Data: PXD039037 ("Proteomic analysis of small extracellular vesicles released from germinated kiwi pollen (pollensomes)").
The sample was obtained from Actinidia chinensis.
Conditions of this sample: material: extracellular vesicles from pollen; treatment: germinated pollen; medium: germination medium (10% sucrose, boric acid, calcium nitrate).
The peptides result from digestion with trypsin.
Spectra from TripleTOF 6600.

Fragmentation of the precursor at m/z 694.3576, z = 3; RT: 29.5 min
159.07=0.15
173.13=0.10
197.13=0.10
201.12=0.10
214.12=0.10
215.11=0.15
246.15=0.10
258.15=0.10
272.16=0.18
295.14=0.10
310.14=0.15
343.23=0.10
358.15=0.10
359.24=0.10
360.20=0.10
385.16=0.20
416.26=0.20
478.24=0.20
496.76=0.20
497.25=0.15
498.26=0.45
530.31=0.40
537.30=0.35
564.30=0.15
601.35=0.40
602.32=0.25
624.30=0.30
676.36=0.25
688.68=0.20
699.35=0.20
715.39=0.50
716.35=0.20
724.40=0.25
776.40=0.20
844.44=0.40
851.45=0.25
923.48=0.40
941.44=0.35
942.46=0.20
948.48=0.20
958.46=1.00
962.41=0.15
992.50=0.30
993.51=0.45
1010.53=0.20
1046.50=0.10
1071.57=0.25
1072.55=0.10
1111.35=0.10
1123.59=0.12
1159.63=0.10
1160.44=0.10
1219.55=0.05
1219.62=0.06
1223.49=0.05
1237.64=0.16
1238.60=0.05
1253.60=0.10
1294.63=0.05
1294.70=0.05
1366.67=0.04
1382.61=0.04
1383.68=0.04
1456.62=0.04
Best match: IGPTEPSQLSINENANGLAR
Probability: 0.99
Error: -1.9 ppm
Share of listed intensity explained: 49%
Bond coverage: 10 of 19
Source protein: Fructose-bisphosphate aldolase (CEY00_Acc13454, A0A2R6QW32)
Protein positions: 149-168
Observed mass: 2080.051 Da
Ion assignments:
359.24: y3 +LAR
416.26: y4 +G
530.31: y5 +N
601.35: y6 +A
715.39: y7 +N
844.44: y8 +E
958.46: y9 +N
1071.57: y10 +I
498.26: b5
923.48: b9
1010.53: b10 +S
1123.59: b11 +I
1237.64: b12 +N
1366.67: b13 +E
941.44: y9-NH3
992.50: b10-H2O
993.51: b10-NH3
1219.62: b12-H2O
688.68: precursor-NH3 3+